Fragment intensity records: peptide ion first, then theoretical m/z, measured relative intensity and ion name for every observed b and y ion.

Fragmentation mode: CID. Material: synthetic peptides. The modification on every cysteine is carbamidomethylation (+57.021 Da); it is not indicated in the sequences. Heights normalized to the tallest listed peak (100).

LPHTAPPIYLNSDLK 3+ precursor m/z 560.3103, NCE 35
260.197 11 y2+
309.174 6 b6++
345.195 11 y6++
357.700 81 b7++
375.224 3 y3+
414.242 72 b8++
426.727 79 y7++
462.256 13 y4+
483.269 2 y8++
495.774 95 b9++
520.288 10 b5+
531.795 3 y9++
552.316 67 b10++
576.299 83 y5+
580.322 22 y10++
609.338 13 b11++
615.840 1 y11++
617.341 9 b6+
652.854 4 b12++
689.383 58 y6+
710.367 20 b13++
714.393 5 b7+
734.893 3 y13++
766.909 11 b14++
827.477 53 b8+
852.446 100 y7+
965.530 6 y8+
990.541 17 b9+
1062.583 1 y9+

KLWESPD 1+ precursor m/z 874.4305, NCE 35
318.130 9 y3+
428.266 15 b3+
447.172 1 y4+
557.308 27 b4+
633.251 11 y5+
644.340 100 b5+
741.393 14 b6+
746.336 9 y6+

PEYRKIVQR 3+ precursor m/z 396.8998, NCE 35
175.119 8 y1+
201.627 1 y3++
227.103 10 b2+
258.169 2 y4++
273.637 3 b4++
303.178 11 y2+
322.216 3 y5++
337.685 7 b5++
390.166 4 b3+
402.246 11 y3+
443.761 3 b7++
481.798 85 y7++
507.790 2 b8++
515.330 8 y4+
546.267 100 b4+
643.425 3 y5+
674.362 3 b5+

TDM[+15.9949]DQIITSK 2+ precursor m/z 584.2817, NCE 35
217.082 10 b2+
234.145 16 y2+
335.193 100 y3+
345.213 1 y6++
364.117 6 b3+
448.277 66 y4+
476.244 65 y8++
479.144 13 b4+
533.758 13 y9++
561.361 27 y5+
607.203 10 b5+
689.419 18 y6+
720.287 27 b6+
804.446 39 y7+
833.371 48 b7+
934.419 13 b8+
951.482 44 y8+
1021.451 4 b9+
1066.509 2 y9+

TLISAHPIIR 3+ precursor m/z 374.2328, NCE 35
215.139 12 b2+
328.223 1 b3+
397.238 10 y7++
453.780 100 y8++
510.322 2 y9++

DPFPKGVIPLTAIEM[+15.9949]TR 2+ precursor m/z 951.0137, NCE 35
739.916 6 b14++
741.393 1 b7+
771.440 15 y14++
813.434 2 b15++
844.974 8 y15++
854.477 2 b8+
893.500 100 y16++
1047.550 11 y9+
1160.634 5 y10+
1316.724 5 y12+

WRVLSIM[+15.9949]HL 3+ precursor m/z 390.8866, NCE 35
132.102 16 y1+
221.632 5 b3++
265.144 29 y4++
269.161 13 y2+
278.174 44 b4++
308.660 55 y5++
321.690 35 b5++
343.188 11 b2+
365.202 15 y6++
378.232 13 b6++
414.736 5 y7++
416.196 76 y3+
442.256 45 b3+
451.749 4 b7++
492.787 100 y8++
520.279 73 b8++
529.280 82 y4+
555.340 36 b4+
616.312 96 y5+
642.372 18 b5+

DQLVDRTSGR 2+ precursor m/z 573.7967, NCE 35
175.119 2 y1+
244.093 5 b2+
288.664 23 y5++
319.172 2 y3+
357.177 5 b3+
420.220 6 y4+
452.254 3 y8++
456.245 3 b4+
458.230 2 b8++
486.741 1 b9++
516.283 100 y9++
727.373 1 b6+
972.474 3 b9+

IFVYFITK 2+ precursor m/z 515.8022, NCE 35
248.160 1 y2+
261.160 43 b2+
360.228 10 b3+
361.245 3 y3+
385.726 1 y6++
459.260 4 y7++
508.313 4 y4+
671.376 27 y5+
770.445 100 y6+
783.444 2 b6+
917.513 8 y7+

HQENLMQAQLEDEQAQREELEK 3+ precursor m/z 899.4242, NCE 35
266.125 2 b2+
377.171 3 b6++
389.239 3 y3+
395.167 2 b3+
441.200 1 b7++
501.764 1 y8++
509.210 1 b4+
518.282 3 y4+
565.794 3 y9++
597.290 3 b10++
622.294 8 b5+
630.315 17 y10++
647.325 3 y5+
661.812 1 b11++
687.828 5 y11++
752.350 5 y12++
753.335 10 b6+
783.846 2 b13++
803.426 6 y6+
808.892 7 y13++
847.876 29 b14++
872.921 9 y14++
881.393 30 b7+
883.394 5 b15++
908.440 11 y15++
931.484 2 y7+
947.423 1 b16++
952.431 5 b8+
972.469 19 y16++
1002.521 5 y8+
1025.474 4 b17++
1037.989 37 y17++
1080.489 6 b9+
1089.995 9 b18++
1094.531 13 y18++
1130.580 4 y9+
1151.553 35 y19++
1154.517 16 b19++
1193.573 6 b10+
1211.059 24 b20++
1216.074 100 y20++
1259.623 6 y10+
1275.580 34 b21++
1280.103 26 y21++
1322.616 4 b11+
1374.650 4 y11+
1437.643 7 b12+
1503.692 3 y12+
1566.685 2 b13+
1616.776 2 y13+
1815.872 1 y15+